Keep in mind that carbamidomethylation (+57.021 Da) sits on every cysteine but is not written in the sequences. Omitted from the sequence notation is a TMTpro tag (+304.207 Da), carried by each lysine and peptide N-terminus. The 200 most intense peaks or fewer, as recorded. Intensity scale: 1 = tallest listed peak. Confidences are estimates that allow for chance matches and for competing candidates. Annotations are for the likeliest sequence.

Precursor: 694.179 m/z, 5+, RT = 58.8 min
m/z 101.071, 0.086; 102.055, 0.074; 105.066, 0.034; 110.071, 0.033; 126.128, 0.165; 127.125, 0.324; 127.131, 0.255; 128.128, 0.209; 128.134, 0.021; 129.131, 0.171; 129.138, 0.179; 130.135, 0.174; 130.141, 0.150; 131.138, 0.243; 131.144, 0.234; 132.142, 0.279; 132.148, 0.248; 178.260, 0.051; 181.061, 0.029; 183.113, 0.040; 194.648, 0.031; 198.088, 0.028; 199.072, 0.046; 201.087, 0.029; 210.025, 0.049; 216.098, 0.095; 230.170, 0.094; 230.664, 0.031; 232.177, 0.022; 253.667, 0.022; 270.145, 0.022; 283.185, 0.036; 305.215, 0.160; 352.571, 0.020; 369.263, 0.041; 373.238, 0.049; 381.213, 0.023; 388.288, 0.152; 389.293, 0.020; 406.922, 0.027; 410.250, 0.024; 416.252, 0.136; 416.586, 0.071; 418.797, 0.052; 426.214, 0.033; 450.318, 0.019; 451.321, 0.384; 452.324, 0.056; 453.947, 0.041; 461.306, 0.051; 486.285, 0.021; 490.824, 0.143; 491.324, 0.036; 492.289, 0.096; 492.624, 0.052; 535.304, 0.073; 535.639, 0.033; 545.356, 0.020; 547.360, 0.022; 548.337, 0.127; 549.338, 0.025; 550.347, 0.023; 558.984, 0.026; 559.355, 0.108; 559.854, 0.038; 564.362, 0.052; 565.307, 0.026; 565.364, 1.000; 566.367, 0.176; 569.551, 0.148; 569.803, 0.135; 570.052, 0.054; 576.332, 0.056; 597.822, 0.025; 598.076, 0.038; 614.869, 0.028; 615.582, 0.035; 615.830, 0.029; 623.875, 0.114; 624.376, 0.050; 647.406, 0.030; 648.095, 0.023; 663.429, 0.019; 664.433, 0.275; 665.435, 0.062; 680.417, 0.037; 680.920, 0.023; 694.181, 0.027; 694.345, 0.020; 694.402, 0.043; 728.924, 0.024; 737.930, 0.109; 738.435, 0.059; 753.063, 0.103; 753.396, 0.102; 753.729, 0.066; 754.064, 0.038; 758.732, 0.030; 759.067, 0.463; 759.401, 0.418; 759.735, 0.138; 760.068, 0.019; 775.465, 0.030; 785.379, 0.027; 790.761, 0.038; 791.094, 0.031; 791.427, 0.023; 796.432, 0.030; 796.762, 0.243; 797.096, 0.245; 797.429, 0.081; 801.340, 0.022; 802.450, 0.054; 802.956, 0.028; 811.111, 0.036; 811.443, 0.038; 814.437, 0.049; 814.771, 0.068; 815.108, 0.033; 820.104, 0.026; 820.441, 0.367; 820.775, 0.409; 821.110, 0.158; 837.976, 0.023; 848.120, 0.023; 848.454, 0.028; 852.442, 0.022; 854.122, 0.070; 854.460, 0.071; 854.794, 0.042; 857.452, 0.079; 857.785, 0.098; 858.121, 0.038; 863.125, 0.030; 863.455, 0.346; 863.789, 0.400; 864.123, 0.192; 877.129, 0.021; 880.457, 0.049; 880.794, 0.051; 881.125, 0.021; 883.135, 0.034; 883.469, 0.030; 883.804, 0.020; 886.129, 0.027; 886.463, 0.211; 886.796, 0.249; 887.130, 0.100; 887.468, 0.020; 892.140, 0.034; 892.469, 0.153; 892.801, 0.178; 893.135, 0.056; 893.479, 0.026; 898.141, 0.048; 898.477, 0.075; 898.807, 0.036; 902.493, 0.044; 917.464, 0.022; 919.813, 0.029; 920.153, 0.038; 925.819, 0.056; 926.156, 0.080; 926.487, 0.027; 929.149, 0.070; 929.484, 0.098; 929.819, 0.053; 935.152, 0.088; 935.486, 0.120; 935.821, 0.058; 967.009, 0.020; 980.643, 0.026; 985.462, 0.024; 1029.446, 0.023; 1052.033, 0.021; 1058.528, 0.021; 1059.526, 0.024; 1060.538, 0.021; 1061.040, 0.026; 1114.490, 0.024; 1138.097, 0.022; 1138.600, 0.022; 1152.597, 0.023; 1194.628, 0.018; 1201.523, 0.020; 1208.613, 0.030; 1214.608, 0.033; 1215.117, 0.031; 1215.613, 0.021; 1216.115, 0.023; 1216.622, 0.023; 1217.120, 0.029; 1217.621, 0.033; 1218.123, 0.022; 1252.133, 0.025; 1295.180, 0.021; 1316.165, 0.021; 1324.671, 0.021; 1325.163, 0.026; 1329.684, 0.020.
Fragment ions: no ion series assigned
Assignment: not identified

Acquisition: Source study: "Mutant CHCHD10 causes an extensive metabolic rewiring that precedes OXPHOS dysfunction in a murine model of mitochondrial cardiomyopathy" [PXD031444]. Species: Mus musculus. The sample: material: heart. The digesting enzyme was trypsin. Acquisition details: instrument Orbitrap Fusion Lumos, fragmentation HCD.